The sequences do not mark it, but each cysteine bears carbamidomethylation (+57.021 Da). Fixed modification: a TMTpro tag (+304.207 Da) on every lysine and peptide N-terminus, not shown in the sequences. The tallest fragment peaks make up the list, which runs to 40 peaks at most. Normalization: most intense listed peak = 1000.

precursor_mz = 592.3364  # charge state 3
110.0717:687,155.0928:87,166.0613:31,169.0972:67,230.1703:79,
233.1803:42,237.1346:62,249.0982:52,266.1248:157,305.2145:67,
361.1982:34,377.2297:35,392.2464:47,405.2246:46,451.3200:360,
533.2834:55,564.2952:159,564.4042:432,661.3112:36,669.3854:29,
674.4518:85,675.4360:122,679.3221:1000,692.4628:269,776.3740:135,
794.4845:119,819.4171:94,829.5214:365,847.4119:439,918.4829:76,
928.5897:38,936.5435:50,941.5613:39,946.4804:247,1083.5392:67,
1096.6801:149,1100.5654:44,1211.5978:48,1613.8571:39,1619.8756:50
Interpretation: SGDDPAVHQLK (99%)
Modifications: only the fixed ones
Error: +0.2 ppm
Share of listed intensity explained: 88%
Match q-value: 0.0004
Protein: Talin-1 isoform X1 (TLN1, A0A9F2WIY9)
Measured neutral mass: 1773.987 Da
Order not shown by the fragments: G2-D3
Fragment ions: y1 (451.3200) | y2 (564.4042) | y3 (692.4628) | y4 (829.5214) | y5 (928.5897) | y7 (1096.6801) | b1 (392.2464) | b3 (564.2952) | b4 (679.3221) | b5 (776.3740) | b6 (847.4119) | b7 (946.4804) | b8 (1083.5392) | b9 (1211.5978) | y3-H2O (674.4518) | y3-NH3 (675.4360) | b4-H2O (661.3112) | a6 (819.4171) | a7 (918.4829) | internal PA (169.0972) | internal VH (237.1346) | internal HQ (266.1248) | internal PAVH (405.2246) | internal PAVHQ (533.2834) | Imm-H (110.0717) | intact tag (305.2145)

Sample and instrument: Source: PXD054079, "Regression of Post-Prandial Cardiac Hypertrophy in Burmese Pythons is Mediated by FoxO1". Source species: Python bivittatus. Sample details: material: heart ventricle tissue; mixed: pooled feeding timepoints (TMT multiplex). The proteins had been digested by trypsin. Tandem mass spectra were obtained on Q Exactive HF-X. The peak lists were processed by MaxQuant, which moves fragments of known charge to their 1+ m/z.